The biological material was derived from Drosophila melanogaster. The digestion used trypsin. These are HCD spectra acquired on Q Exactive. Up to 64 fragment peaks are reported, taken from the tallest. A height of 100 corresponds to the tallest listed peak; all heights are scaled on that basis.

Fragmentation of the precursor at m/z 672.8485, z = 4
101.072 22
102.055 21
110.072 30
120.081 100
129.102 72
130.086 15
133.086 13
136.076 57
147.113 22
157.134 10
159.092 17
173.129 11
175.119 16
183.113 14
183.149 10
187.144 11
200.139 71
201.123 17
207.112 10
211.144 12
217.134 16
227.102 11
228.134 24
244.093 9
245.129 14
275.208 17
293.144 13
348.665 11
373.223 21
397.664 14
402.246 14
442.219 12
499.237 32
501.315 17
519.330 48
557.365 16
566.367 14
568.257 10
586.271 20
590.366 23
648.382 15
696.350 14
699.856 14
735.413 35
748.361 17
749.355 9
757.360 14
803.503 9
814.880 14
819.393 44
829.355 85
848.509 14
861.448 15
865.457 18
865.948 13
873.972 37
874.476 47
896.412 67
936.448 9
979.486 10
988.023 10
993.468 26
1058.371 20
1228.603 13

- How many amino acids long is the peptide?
  26 residues in total.

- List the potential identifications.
  RGGGGGGSQDLPMRPVDFSNLAPFKK (99%)

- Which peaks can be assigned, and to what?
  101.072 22 imm. Q
102.055 21 ?
110.072 30 ?
120.081 100 imm. F
129.102 72 y1-H2O
130.086 15 y1-NH3
133.086 13 ?
136.076 57 ?
147.113 22 y1
157.134 10 ?
159.092 17 ?
173.129 11 ?
175.119 16 ?
183.113 14 ?
183.149 10 ?
187.144 11 ?
200.139 71 ?
201.123 17 ?
207.112 10 ?
211.144 12 ?
217.134 16 ?
227.102 11 ?
228.134 24 ?
244.093 9 ?
245.129 14 ?
275.208 17 y2
293.144 13 ?
348.665 11 b9-H2O++
373.223 21 PFK internal
397.664 14 ?
402.246 14 ?
442.219 12 b6
499.237 32 b7
501.315 17 y4-H2O
519.330 48 y4
557.365 16 ?
566.367 14 ?
568.257 10 b8-H2O
586.271 20 b8
590.366 23 y5
648.382 15 ?
696.350 14 PMRPVD internal
699.856 14 ?
735.413 35 ?
748.361 17 ?
749.355 9 ?
757.360 14 ?
803.503 9 ?
814.880 14 ?
819.393 44 b17++
829.355 85 b10
848.509 14 ?
861.448 15 ?
865.457 18 y15-NH3++
865.948 13 ?
873.972 37 y15++
874.476 47 y15++ isotope
896.412 67 ?
936.448 9 b19++
979.486 10 ?
988.023 10 y17++
993.468 26 b20++
1058.371 20 ?
1228.603 13 ?